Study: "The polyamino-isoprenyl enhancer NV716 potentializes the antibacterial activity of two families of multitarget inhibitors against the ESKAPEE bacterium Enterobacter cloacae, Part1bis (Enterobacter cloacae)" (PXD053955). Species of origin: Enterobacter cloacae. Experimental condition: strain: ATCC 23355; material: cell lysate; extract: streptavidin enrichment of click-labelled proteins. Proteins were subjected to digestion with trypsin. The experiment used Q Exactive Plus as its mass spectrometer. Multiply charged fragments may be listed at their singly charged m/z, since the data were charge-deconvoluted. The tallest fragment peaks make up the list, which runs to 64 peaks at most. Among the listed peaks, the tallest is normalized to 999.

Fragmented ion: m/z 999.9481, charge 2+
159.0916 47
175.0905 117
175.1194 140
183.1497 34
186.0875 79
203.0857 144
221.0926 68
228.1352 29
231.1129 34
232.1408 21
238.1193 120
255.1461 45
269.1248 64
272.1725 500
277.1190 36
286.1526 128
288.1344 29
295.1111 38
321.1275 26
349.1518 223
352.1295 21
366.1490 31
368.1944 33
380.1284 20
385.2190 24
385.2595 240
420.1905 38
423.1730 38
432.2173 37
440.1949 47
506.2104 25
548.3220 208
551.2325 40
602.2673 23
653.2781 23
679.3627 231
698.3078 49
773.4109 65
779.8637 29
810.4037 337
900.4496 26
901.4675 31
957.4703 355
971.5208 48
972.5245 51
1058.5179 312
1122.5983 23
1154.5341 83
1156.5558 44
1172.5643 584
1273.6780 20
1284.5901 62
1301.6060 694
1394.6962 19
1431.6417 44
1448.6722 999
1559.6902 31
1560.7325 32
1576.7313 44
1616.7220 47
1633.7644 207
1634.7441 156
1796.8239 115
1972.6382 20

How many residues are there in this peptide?
A total of 16 residues.

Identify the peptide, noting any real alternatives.
1. AMYGQFENTFMMYLPR [0.99]

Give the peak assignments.
* 175.1194 = y1
* 272.1725 = y2
* 385.2595 = y3
* 548.3220 = y4
* 679.3627 = y5
* 810.4037 = y6
* 957.4703 = y7
* 1058.5179 = y8
* 1172.5643 = y9
* 1301.6060 = y10
* 1448.6722 = y11
* 1576.7313 = y12
* 1633.7644 = y13
* 1796.8239 = y14
* 203.0857 = b2
* 366.1490 = b3
* 423.1730 = b4
* 551.2325 = b5
* 698.3078 = b6
* 255.1461 = y2-NH3
* 1284.5901 = y10-NH3
* 1431.6417 = y11-NH3
* 1559.6902 = y12-NH3
* 779.8637 = y12-H2O++
* 1616.7220 = y13-NH3
* 175.0905 = a2
* 186.0875 = int GQ
* 221.0926 = int YG
* 277.1190 = int FE
* 295.1111 = int MY
* 349.1518 = int YGQ

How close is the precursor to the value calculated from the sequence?
Since the calculated m/z is 999.9492, the error works out to -1.1 ppm.